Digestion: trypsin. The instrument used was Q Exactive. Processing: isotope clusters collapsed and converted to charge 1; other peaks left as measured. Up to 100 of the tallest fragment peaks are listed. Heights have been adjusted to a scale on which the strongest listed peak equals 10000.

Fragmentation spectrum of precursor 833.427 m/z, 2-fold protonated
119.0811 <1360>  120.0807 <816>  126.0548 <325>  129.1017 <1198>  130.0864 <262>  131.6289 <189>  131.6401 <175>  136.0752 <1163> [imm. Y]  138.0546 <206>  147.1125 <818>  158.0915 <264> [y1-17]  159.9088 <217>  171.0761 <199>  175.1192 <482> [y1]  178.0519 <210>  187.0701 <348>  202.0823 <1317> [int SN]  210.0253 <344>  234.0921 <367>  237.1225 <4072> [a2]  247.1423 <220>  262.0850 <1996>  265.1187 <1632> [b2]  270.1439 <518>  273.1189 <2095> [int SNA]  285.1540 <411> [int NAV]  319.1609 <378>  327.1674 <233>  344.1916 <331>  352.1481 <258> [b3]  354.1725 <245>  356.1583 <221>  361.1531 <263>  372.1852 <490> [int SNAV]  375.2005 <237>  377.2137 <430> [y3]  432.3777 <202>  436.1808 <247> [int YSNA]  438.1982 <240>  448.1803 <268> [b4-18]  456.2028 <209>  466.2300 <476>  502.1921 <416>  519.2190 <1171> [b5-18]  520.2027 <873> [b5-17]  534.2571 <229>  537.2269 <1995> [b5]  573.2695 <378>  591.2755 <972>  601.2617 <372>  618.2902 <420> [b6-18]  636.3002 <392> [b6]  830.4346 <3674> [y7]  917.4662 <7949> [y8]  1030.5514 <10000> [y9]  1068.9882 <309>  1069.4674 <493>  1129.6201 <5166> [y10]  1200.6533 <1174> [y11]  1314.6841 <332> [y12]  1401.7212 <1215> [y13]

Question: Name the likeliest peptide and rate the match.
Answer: TYSNAVISPNLETTR (confidence 99%)

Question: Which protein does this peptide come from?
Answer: Dyslexia-associated protein KIAA0319 (KIAA0319, Q5VV43), residues 30 to 44.

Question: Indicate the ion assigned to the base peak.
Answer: The ion y9 accounts for m/z 1030.5514: the last 9 residues (ISPNLETTR), charge 1+.